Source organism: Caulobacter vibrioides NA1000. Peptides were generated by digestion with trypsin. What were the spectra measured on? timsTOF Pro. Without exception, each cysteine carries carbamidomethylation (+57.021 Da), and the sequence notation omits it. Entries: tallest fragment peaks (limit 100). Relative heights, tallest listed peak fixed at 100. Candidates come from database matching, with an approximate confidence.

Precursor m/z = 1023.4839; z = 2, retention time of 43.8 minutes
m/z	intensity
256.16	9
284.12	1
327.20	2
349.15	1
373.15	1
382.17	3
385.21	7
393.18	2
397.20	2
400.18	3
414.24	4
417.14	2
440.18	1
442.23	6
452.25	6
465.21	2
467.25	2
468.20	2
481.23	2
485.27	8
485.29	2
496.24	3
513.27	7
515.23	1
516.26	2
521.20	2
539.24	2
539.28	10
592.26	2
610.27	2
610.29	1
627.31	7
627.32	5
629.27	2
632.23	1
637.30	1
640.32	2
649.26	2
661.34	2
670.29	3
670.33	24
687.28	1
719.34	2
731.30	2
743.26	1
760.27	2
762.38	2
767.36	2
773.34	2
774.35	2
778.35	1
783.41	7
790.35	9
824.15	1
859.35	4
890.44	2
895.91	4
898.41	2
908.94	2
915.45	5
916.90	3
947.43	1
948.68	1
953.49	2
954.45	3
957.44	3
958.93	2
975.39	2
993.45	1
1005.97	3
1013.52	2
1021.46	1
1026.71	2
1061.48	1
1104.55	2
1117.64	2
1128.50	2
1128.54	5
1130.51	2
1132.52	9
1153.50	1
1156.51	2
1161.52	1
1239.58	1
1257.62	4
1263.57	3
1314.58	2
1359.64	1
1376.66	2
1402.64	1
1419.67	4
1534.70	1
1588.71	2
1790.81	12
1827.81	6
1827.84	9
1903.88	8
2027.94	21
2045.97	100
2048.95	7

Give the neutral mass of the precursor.
2044.953 Da, calculated as (m/z − 1.00728) × 2.

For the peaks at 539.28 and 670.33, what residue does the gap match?
The observed gap, 131.05, agrees with the residue mass of methionine (M), 131.04.

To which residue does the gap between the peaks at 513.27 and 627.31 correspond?
Taking the difference yields 114.04, in agreement with asparagine (N), residue mass 114.04.

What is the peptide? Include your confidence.
AALEGANYQDVMIMSYAAK
Estimated confidence: very strong
Other possibilities: none close

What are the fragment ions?
2045.97: precursor+
670.33: y6+
1790.81: y16+
539.28: y5+
256.16: b3+
1132.52: b11+
1903.88: y17+
485.27: a6+
783.41: y7+
513.27: b6+
627.31: b7+
385.21: b4+
442.23: b5+
452.25: y4+
1128.54: y10+
895.91: y16++
414.24: a5+
1419.67: y12+
1263.57: b12+
767.36: y13++
773.34: b8-NH3+
1376.66: b13+
521.20: NYQD internal
1013.52: y9+
393.18: SYAA internal
1402.64: y12-NH3+
1239.58: y11-NH3+
349.15: ANY internal
1359.64: b13-NH3+
610.29: b7-NH3+

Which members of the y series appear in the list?
y4, y5, y6, y7, y9, y10, y12, y13, y16 and y17.

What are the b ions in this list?
b3, b4, b5, b6, b7, b11, b12 and b13.

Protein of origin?
Delta-aminolevulinic acid dehydratase (CCNA_01409, A0A0H3C809), residues 184 to 202.